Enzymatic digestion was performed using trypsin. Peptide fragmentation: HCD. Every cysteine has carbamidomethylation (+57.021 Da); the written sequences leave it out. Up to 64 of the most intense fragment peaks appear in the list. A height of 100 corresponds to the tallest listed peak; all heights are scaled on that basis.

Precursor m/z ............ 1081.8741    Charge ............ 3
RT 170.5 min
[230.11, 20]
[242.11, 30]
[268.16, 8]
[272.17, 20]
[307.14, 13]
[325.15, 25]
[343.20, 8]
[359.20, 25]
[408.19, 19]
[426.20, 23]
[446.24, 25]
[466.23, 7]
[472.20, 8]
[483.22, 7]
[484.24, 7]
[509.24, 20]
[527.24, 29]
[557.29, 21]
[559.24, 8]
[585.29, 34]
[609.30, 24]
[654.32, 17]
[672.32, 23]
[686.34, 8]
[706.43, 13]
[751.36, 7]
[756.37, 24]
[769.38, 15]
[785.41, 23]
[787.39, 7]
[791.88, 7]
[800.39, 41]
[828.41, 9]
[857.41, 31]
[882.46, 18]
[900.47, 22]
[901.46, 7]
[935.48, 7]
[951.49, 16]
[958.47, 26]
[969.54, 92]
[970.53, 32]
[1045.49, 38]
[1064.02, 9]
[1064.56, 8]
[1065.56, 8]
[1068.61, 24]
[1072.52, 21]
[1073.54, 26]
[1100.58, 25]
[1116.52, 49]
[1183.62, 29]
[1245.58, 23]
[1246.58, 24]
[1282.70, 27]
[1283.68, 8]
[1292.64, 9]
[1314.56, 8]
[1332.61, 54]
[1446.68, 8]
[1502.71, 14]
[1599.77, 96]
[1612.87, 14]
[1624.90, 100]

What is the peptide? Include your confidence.
ISPGSTEITTLPGSTTTPGLSEASTTFYSSPR [firm, 99%]

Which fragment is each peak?
- int(SPG), 242.11
- int(LPG), 268.16
- y2, 272.17
- y3, 359.20
- y4, 446.24
- int(PGSTE), 472.20
- int(PGLSE), 484.24
- int(PGSTEI), 585.29
- y5, 609.30
- b7-H2O, 654.32
- b7, 672.32
- y6, 756.37
- b8, 785.41
- y15-NH3(2+), 791.88
- y15(2+), 800.39
- y7, 857.41
- y8, 958.47
- y9, 1045.49
- y21(2+), 1072.52
- b11, 1100.58
- y10, 1116.52
- y11, 1245.58
- y11+i, 1246.58
- y12, 1332.61
- y14, 1502.71
- y15, 1599.77

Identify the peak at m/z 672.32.
m/z 672.32 = b7; the first 7 residues (ISPGSTE), charge 1+.

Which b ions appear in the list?
b7, b8 and b11.

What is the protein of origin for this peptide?
Mucin-12 (MUC12, Q9UKN1), residues 1221 to 1252.